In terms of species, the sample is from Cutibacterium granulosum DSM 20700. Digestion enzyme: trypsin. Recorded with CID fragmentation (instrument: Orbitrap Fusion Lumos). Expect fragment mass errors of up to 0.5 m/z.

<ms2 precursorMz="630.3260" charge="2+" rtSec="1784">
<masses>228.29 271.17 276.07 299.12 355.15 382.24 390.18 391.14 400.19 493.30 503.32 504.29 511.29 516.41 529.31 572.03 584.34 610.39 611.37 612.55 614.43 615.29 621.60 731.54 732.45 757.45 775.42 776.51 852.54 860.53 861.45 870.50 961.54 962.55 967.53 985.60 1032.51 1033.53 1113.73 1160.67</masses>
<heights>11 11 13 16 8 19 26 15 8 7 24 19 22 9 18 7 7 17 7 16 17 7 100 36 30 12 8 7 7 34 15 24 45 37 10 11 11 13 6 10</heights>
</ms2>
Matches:
1) VGAATEVELNEK (confident)
PTMs: none; Matched intensity: 73%; Measured neutral mass: 1258.637 Da
Assignments:
p-H2O++: 621.60
y8: 961.54
y6: 731.54
y7: 860.53
y3: 390.18
b9: 870.50
y4: 503.32
b6-H2O: 511.29
b5-H2O: 382.24
b6: 529.31
y5-H2O: 614.43
b7-H2O: 610.39
b4: 299.12
y7 M+1: 861.45
y2: 276.07
b8: 757.45
a4: 271.17
b3: 228.29
y9: 1032.51
y11: 1160.67
b10-NH3: 967.53
b5: 400.19
y11-H2O++: 572.03
b7-H2O M+1: 611.37
b9-H2O: 852.54
b11: 1113.73